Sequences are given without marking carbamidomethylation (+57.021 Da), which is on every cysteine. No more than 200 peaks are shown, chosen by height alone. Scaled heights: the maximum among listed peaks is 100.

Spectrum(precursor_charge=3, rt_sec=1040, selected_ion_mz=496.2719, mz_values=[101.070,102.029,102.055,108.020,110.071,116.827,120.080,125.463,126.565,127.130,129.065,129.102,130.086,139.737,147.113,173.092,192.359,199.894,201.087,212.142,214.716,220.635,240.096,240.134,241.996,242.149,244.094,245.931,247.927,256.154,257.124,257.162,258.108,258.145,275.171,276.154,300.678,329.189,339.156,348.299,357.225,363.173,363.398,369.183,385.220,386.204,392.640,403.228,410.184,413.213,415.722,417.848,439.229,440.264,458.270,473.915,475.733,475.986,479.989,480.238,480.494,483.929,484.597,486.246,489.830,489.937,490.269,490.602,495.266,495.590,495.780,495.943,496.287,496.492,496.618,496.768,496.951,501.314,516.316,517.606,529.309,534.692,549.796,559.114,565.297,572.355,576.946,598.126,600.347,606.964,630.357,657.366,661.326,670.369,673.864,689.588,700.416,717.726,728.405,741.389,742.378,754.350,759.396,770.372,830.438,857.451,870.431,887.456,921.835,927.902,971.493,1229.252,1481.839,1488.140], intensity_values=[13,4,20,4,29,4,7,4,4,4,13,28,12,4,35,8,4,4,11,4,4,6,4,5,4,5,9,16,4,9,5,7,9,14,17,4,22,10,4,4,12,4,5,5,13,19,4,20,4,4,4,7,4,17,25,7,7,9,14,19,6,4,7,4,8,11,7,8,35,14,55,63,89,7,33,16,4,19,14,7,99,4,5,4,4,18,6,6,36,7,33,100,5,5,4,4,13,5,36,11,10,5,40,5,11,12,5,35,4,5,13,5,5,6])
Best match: RTVTAAGAENIQQK
Confidence: almost certain
Competing matches: none
Calculated monoisotopic mass: 1485.7900 Da
Intensity explained: 56%
Protein match: Sister chromatid cohesion protein PDS5 homolog A (PDS5A, Q29RF7)
Location: 1239-1252
Taxon: Homo sapiens
Precursor neutral mass: 1485.794 Da
Matched peaks:
147.11 → y1
275.17 → y2
403.23 → y3
516.32 → y4
630.36 → y5
759.40 → y6
830.44 → y7
415.72 → y7++
887.46 → y8
357.23 → b3
458.27 → b4
529.31 → b5
600.35 → b6
300.68 → b6++
657.37 → b7
329.19 → b7++
728.41 → b8
857.45 → b9
971.49 → b10
486.25 → b10++
129.10 → y1-H2O
130.09 → y1-NH3
257.16 → y2-H2O
258.15 → y2-NH3
385.22 → y3-H2O
386.20 → y3-NH3
741.39 → y6-H2O
742.38 → y6-NH3
870.43 → y8-NH3
440.26 → b4-H2O
220.64 → b4-H2O++
256.15 → b5-H2O++
501.31 → a5
572.36 → a6
490.60 → precursor-NH3+++
129.07 → int AG
173.09 → int TA
201.09 → int AE
240.10 → int GAE-H2O
242.15 → int IQ
244.09 → int EN
257.12 → int QQ
258.11 → int GAE
101.07 → Q immonium
102.06 → E immonium

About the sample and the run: The sample was taken from Homo sapiens. Proteolysis: trypsin. Fragmentation mode: HCD.